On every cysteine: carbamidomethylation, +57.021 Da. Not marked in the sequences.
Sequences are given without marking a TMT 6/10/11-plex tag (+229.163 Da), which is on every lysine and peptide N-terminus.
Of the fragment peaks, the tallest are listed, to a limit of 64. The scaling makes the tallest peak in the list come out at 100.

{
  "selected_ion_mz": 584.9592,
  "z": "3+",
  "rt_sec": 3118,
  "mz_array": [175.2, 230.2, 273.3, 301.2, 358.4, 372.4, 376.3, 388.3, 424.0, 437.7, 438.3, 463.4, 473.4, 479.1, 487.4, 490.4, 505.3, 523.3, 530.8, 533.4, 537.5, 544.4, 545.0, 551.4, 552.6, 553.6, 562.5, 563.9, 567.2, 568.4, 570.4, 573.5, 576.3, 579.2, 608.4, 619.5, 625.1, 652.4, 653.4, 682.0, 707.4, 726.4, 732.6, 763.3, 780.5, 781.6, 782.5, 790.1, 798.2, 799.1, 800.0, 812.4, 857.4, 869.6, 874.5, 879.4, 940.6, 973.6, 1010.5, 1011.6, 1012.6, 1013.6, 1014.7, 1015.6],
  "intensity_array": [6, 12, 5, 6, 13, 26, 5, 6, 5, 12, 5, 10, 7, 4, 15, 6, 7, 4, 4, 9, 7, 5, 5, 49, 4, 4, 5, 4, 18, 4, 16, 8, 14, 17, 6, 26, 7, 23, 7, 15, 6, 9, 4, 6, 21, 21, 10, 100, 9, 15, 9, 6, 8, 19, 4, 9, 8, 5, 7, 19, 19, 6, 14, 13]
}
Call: RNNEMVQFNTDR
ID confidence: 99%
Other possibilities: none close
Chemical formula: C69[13C]4H118N23[15N]O24S
Precursor error: -1.0 ppm
Bond coverage: 9 of 11
Protein: Myotilin (Myot, Q9JIF9)
Location: 382-393
Organism: Mus musculus
Observed mass: 1751.856 Da
Annotated peaks:
175.2 y1
358.4 a1
372.4 b4^2+
437.7 b5^2+
487.4 b6^2+
505.3 y4
551.4 b7^2+
570.4 y9^2+
579.2 precursor-H2O^3+
625.1 b8^2+
652.4 y5
653.4 y5 isotope
682.0 b9^2+
726.4 b4-NH3
732.6 b10^2+
780.5 y6
790.1 b11^2+
857.4 b5-NH3
874.5 b5
879.4 y7
973.6 b6
1010.5 y8

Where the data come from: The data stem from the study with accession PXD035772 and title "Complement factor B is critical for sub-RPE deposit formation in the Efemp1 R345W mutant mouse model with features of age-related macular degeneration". Biological source: Mus musculus. The digesting enzyme was trypsin. For these measurements the instrument was Orbitrap Fusion Lumos and fragmentation was done by CID. Fragment tolerance: 0.5 m/z.